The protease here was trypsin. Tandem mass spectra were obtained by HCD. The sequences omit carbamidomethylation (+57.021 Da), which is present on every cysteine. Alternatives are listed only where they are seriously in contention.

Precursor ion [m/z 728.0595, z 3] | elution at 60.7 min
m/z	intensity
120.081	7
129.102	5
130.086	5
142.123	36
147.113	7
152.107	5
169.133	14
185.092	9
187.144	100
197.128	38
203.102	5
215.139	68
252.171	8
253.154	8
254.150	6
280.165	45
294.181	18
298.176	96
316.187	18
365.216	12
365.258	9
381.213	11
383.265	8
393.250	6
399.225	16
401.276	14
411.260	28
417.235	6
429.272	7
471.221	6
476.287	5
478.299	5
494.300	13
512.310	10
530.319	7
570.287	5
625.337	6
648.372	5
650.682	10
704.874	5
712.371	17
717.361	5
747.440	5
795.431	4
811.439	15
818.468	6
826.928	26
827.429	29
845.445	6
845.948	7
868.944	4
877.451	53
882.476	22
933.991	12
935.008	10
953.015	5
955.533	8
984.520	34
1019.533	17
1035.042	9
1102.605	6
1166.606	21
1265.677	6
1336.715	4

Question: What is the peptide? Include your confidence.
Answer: ITTITGSTAAVFHAVSM(+15.99)IAFK
Estimated confidence: 99%

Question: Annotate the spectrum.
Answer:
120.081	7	immonium F
129.102	5	y1-18
130.086	5	y1-17
142.123	36	unassigned
147.113	7	y1
152.107	5	unassigned
169.133	14	unassigned
185.092	9	int. TT-18
187.144	100	a2
197.128	38	b2-18
203.102	5	int. TT
215.139	68	b2
252.171	8	unassigned
253.154	8	unassigned
254.150	6	unassigned
280.165	45	unassigned
294.181	18	y2
298.176	96	b3-18
316.187	18	b3
365.216	12	y3
365.258	9	unassigned
381.213	11	unassigned
383.265	8	unassigned
393.250	6	unassigned
399.225	16	unassigned
401.276	14	a4
411.260	28	b4-18
417.235	6	int. TTIT
429.272	7	b4
471.221	6	unassigned
476.287	5	unassigned
478.299	5	y4
494.300	13	unassigned
512.310	10	b5-18
530.319	7	b5
570.287	5	unassigned
625.337	6	y5
648.372	5	y6-64
650.682	10	unassigned
704.874	5	unassigned
712.371	17	y6
717.361	5	unassigned
747.440	5	y7-64
795.431	4	unassigned
811.439	15	y7
818.468	6	unassigned
826.928	26	y16^2
827.429	29	y16^2+i
845.445	6	unassigned
845.948	7	unassigned
868.944	4	y17-17^2
877.451	53	y17^2
882.476	22	y8
933.991	12	y18^2
935.008	10	unassigned
953.015	5	unassigned
955.533	8	y9-64
984.520	34	y19^2
1019.533	17	y9
1035.042	9	y20^2
1102.605	6	y10-64
1166.606	21	y10
1265.677	6	y11
1336.715	4	y12